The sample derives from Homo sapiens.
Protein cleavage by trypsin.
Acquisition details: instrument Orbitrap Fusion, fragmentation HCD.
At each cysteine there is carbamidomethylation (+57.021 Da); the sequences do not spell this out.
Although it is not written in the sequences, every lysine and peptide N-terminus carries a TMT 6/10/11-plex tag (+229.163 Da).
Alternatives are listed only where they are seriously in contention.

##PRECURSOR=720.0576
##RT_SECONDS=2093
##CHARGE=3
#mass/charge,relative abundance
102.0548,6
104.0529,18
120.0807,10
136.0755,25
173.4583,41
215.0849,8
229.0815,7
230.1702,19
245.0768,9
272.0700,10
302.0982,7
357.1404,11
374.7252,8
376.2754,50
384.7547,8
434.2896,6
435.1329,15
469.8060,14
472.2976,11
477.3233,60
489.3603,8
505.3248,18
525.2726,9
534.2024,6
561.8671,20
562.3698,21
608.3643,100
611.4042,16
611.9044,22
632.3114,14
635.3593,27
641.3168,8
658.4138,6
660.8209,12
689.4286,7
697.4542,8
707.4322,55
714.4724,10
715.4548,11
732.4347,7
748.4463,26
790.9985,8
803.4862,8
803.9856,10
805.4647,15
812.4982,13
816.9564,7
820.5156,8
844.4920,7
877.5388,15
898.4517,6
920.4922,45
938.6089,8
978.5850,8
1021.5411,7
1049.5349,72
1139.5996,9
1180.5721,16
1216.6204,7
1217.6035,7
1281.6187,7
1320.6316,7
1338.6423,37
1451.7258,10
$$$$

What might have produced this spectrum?
LEYLGDEMTGLVMTK
P(correct): 99%

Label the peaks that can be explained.
imm(E) (102.0548), imm(M) (104.0529), imm(Y) (136.0755), intact tag (230.1702), internal-DE (245.0768), internal-GDE (302.0982), y1+ (376.2754), b2+ (472.2976), y2+ (477.3233), y3+ (608.3643), b3+ (635.3593), y4+ (707.4322), b4+ (748.4463), y5-NH3+ (803.4862), b5+ (805.4647), y5+ (820.5156), y6+ (877.5388), b6+ (920.4922), y7+ (978.5850), a7+ (1021.5411), b7+ (1049.5349), b8+ (1180.5721), b9+ (1281.6187), b10-H2O+ (1320.6316), b10+ (1338.6423), b11+ (1451.7258)

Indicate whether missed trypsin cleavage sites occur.
The peptide contains none.

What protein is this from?
MYCBP-associated protein (MYCBPAP, Q8TBZ2), residues 310 to 324.

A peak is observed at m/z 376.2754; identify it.
That peak, m/z 376.2754, is y1+: the last residue (K), charge 1+.